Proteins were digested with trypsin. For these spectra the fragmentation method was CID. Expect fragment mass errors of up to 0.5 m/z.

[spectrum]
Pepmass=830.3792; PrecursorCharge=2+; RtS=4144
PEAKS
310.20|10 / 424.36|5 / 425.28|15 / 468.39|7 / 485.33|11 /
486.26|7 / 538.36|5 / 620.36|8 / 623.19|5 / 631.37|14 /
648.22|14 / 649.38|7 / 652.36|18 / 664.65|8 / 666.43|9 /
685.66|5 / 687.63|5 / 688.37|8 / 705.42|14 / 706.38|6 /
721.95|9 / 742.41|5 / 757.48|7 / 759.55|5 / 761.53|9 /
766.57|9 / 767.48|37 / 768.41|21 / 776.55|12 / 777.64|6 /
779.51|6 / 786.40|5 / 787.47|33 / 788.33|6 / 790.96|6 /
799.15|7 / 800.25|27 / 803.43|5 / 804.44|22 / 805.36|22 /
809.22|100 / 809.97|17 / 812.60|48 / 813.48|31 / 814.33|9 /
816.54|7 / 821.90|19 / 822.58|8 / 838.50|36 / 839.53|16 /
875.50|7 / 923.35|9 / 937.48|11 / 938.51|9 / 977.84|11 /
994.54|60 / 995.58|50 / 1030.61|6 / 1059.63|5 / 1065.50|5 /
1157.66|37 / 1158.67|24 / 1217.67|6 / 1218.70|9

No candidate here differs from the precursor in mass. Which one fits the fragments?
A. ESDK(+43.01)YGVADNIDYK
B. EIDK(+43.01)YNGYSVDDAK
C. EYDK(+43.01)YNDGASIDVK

Select A (ESDK(+43.01)YGVADNIDYK). Series b and y, matched ions: 14 for A, 3 for B and 4 for C.

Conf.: highly likely
Peaks accounted for: y_2 = 310.20, y_3 = 425.28, b_4-18 = 485.33, y_4 = 538.36, b_5-18 = 648.22, y_5 = 652.36, b_5 = 666.43, b_6-18 = 705.42, y_6 = 767.48, y_6 13C = 768.41, b_7-18 = 804.44, y_7 = 838.50, y_7 13C = 839.53, b_8-18 = 875.50, y_8 = 937.48, y_9 = 994.54, y_10 = 1157.66, y_10 13C = 1158.67, b_11-18 = 1217.67